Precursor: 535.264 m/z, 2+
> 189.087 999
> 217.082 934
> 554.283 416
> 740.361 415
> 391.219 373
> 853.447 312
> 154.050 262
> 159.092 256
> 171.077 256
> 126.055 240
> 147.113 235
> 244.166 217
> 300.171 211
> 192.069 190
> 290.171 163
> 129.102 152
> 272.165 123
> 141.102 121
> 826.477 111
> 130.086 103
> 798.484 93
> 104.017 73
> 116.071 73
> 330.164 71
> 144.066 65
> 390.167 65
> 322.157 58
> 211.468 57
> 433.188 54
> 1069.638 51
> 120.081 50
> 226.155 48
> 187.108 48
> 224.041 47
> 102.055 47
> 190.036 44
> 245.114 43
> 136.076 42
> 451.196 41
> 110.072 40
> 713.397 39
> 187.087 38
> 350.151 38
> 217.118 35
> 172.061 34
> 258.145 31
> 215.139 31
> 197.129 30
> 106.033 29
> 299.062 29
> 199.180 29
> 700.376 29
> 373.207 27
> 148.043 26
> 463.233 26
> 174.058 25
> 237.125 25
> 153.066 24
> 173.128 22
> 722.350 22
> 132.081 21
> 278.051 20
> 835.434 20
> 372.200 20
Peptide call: SELWYTE[Methyl]K - 90%
PTMs: methylation on E7
Monoisotopic mass: 1068.5128 Da
Bonds covered: 6 of 7
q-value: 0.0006
Protein's organism: Bacillus subtilis
Order not shown by the fragments: S1-E2
Peak annotations:
> 189.087 999 a2
> 217.082 934 b2
> 554.283 416 y4
> 740.361 415 y5
> 391.219 373 y3
> 853.447 312 y6
> 154.050 262 unknown
> 159.092 256 imm(W)
> 171.077 256 unknown
> 126.055 240 unknown
> 147.113 235 y1
> 244.166 217 unknown
> 300.171 211 int. LW
> 192.069 190 unknown
> 290.171 163 y2
> 129.102 152 y1-H2O
> 272.165 123 unknown
> 141.102 121 unknown
> 826.477 111 unknown
> 130.086 103 y1-NH3
> 798.484 93 unknown
> 104.017 73 unknown
> 116.071 73 unknown
> 330.164 71 b3
> 144.066 65 unknown
> 390.167 65 unknown
> 322.157 58 int. WY-CO
> 211.468 57 unknown
> 433.188 54 int. WYT-H2O
> 1069.638 51 unknown
> 120.081 50 unknown
> 226.155 48 unknown
> 187.108 48 unknown
> 224.041 47 unknown
> 102.055 47 imm(E)
> 190.036 44 unknown
> 245.114 43 int. TE[Methyl]
> 136.076 42 imm(Y)
> 451.196 41 int. WYT
> 110.072 40 unknown
> 713.397 39 unknown
> 187.087 38 unknown
> 350.151 38 int. WY
> 217.118 35 int. TE[Methyl]-CO
> 172.061 34 unknown
> 258.145 31 unknown
> 215.139 31 unknown
> 197.129 30 unknown
> 106.033 29 unknown
> 299.062 29 unknown
> 199.180 29 unknown
> 700.376 29 unknown
> 373.207 27 y3-H2O
> 148.043 26 unknown
> 463.233 26 int. LWY
> 174.058 25 unknown
> 237.125 25 unknown
> 153.066 24 unknown
> 173.128 22 unknown
> 722.350 22 y5-H2O
> 132.081 21 unknown
> 278.051 20 unknown
> 835.434 20 y6-H2O
> 372.200 20 unknown

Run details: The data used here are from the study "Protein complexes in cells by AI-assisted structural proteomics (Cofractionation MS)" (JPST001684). The sample derives from Bacillus subtilis subsp. subtilis str. 168. Sample details: strain: 168. Proteolysis: trypsin. Which instrument? Q Exactive.